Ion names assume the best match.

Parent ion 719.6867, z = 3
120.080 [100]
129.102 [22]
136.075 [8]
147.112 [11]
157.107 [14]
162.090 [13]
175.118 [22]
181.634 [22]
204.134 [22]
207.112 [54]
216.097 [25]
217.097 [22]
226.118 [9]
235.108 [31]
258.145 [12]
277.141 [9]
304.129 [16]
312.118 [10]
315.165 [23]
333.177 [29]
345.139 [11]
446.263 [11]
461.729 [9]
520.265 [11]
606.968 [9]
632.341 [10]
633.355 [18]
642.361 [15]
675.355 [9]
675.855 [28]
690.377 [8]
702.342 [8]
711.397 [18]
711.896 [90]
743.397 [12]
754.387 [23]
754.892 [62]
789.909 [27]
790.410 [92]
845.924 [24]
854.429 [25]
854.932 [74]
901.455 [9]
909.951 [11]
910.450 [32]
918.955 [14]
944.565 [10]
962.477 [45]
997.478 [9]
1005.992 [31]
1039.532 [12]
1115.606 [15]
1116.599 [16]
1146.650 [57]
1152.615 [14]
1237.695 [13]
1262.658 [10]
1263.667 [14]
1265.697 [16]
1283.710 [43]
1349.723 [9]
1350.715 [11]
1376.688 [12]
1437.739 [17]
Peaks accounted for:
y1 +K	147.112
y2 +E[Carbamidomethyl]	333.177
y3 +I	446.263
y9	1115.606
y10 +F	1262.658
y11 +S	1349.723
y11(2+)	675.355
y13(2+) +AS	754.387
y14(2+) +A	789.909
y15(2+) +E	854.429
b2 +FS	235.108
y1-18	129.102
y2-18	315.165
y15-17(2+)	845.924
y16-17(2+)	909.951
b2-18	217.097
b3-18	304.129
b18-17(2+)	997.478
a2	207.112
internal-SQE	345.139
imm(F)	120.080
y10 iso1	1263.667
y11 iso1	1350.715
Possible peptides:
1. FSSQEAASSFGDDRLLIE[Carbamidomethyl]K (confidence 75%)
2. anything else (confidence 25%)
Observed mass: 2156.038 Da

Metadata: The sample was obtained from Mus musculus. Recorded for this sample: material: keratinocytes; genotype: Cre-inducible TurboID-MAP3K1 transgenic. The proteins were cleaved with trypsin. The measurements used Orbitrap Eclipse as the mass spectrometer and HCD for fragmentation.